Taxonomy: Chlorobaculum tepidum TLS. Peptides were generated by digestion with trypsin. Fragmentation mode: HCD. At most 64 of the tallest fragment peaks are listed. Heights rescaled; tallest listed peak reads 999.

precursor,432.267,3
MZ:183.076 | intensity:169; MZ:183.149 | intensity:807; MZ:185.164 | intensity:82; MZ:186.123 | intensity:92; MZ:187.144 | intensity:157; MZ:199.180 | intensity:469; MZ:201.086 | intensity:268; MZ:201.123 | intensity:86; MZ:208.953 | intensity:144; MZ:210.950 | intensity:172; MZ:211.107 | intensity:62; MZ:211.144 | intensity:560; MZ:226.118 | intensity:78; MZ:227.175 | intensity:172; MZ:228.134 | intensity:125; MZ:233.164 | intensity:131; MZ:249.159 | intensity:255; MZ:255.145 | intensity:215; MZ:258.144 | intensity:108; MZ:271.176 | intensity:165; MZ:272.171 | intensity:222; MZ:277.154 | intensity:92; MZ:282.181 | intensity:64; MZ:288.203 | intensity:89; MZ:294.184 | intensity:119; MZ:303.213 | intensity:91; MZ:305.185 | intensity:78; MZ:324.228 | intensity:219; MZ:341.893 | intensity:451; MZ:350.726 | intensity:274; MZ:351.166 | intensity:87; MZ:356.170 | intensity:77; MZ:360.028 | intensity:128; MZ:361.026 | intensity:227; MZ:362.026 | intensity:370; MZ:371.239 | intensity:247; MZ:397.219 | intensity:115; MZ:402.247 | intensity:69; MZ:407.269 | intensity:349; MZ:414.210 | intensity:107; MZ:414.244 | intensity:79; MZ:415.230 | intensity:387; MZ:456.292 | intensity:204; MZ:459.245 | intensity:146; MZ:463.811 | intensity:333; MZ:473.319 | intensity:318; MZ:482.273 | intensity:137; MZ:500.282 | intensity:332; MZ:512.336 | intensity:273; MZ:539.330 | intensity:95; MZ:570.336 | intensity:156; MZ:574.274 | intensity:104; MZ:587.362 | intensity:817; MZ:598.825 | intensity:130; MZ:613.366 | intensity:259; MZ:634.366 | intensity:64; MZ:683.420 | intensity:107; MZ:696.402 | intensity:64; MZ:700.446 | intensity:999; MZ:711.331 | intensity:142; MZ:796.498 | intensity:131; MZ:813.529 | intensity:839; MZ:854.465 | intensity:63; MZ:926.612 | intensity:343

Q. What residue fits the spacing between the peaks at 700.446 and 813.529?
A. The difference is 113.083, which corresponds to leucine or isoleucine (L/I), residue mass 113.084.

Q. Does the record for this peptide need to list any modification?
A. No modifications to list.

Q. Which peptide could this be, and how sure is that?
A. {"EAAPLLLNGLKR": "99%"}

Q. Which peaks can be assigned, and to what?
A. y2 303.213, y4 473.319, y5 587.362, y5^2 294.184, y6 700.446, y6^2 350.726, y7 813.529, y7^2 407.269, y8 926.612, y8^2 463.811, y9^2 512.336, y9^3 341.893, b2 201.086, y4-NH3 456.292, y5-NH3 570.336, y6-NH3 683.420, y7-NH3 796.498, b2-H2O 183.076, b4-H2O 351.166, int(PL-CO) 183.149, int(LL-CO) 199.180, int(PL) 211.144, int(LL) 227.175, int(LN) 228.134, int(APL) 282.181, int(PLL) 324.228